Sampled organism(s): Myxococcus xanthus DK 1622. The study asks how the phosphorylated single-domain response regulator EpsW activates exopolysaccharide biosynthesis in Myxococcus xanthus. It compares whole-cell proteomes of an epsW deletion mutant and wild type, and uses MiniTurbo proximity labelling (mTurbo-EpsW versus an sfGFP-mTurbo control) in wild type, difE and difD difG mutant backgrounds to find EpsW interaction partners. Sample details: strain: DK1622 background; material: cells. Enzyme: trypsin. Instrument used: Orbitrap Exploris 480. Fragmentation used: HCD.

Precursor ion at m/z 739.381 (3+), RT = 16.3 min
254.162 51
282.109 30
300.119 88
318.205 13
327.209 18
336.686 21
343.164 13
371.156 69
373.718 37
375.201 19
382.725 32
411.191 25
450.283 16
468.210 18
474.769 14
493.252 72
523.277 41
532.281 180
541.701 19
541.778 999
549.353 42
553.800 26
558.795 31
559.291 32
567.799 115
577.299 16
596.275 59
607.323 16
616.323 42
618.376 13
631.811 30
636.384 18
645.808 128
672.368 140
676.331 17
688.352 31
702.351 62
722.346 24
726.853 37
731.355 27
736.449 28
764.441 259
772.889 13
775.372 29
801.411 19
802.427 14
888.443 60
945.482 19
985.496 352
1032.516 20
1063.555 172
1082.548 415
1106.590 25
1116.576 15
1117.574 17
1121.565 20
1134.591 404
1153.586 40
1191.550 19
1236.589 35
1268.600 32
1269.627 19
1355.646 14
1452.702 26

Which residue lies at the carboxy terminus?
Residue: arginine (R).

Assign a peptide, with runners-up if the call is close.
PRPVVSQPSDAPPSEPTVAER
Reliability: secure, 99%

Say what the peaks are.
ion	m/z
y3	375.201
y6	672.368
y6 2+	336.686
y7	801.411
y8	888.443
y9	985.496
y9 2+	493.252
y10	1082.548
y10 2+	541.778
y11	1153.586
y11 2+	577.299
y13	1355.646
y14	1452.702
y14 2+	726.853
b2	254.162
b4	450.283
b5	549.353
b6	636.384
b7	764.441
b7 2+	382.725
b9 2+	474.769
b10	1063.555
b10 2+	532.281
b11	1134.591
b11 2+	567.799
b12 2+	616.323
b15 2+	772.889
b6-H2O	618.376
b7-H2O 2+	373.718
b10-H2O 2+	523.277
b11-H2O	1116.576
b11-NH3	1117.574
b11-H2O 2+	558.795
b11-NH3 2+	559.291
b12-H2O 2+	607.323
a7	736.449
a11	1106.590
internal-PSD-H2O	282.109
internal-PSD	300.119
internal-PSDA	371.156
internal-PPSE	411.191
internal-PSDAP	468.210

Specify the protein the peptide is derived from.
Uncharacterized protein (MXAN_5798, Q1D088), residues 166 to 186.

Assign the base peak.
m/z 541.778 is assigned as y10 2+, that is, the last 10 residues (PPSEPTVAER), charge 2+.